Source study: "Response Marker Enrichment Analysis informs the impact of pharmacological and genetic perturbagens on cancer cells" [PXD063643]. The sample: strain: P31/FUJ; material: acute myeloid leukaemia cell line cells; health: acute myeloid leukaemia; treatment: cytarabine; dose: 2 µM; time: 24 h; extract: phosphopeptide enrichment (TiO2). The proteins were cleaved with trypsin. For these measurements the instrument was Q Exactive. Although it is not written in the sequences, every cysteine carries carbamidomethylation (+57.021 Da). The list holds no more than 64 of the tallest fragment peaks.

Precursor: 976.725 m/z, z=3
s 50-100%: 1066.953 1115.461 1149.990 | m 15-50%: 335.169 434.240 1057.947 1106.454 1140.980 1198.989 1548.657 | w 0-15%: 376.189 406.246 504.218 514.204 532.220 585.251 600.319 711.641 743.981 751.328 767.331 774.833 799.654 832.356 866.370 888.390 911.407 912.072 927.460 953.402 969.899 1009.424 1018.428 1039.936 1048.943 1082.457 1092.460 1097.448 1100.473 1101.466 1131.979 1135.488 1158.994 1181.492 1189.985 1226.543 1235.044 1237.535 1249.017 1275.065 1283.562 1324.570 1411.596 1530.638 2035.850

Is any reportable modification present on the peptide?
Yes, it carries phosphorylation on S1 and phosphorylation on S7.

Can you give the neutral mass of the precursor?
Taking the proton mass 1.00728 off the m/z and then multiplying by 3 gives 2927.153 Da.

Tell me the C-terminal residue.
Arginine (R).

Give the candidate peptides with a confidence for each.
S(+79.97)PPAVPS(+79.97)PPSSTDHSSHFSNFNDNSR
Probability: 99%
Next best: none

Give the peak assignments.
1149.990: y21-H3PO4++, 1066.953: y19++, 1198.989: y21++, 1057.947: y19-H2O++, 434.240: b5-H3PO4, 1548.657: y13, 335.169: b4-H3PO4, 1101.466: y20-H3PO4++, 1235.044: y23-H3PO4++, 1283.562: y24-H3PO4++, 1018.428: y18++, 1100.473: y9, 1411.596: y12, 953.402: y8, 774.833: y13++, 1189.985: y21-H2O++, 1324.570: y11, 2035.850: y18, 1237.535: y10, 376.189: y3, 585.251: int(PPSSTD), 1009.424: y18-H2O++, 969.899: y17++, 866.370: y7, 1530.638: y13-H2O, 532.220: b5, 1039.936: b20-H3PO4++, 504.218: a5, 514.204: b5-H2O, 1082.457: y9-H2O, 832.356: y14++

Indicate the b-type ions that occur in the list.
b5.

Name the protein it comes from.
Probable helicase with zinc finger domain (HELZ, P42694), residues 1614 to 1639.

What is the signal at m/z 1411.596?
The ion at m/z 1411.596 is y12, corresponding to the last 12 residues (SSHFSNFNDNSR), charge 1+.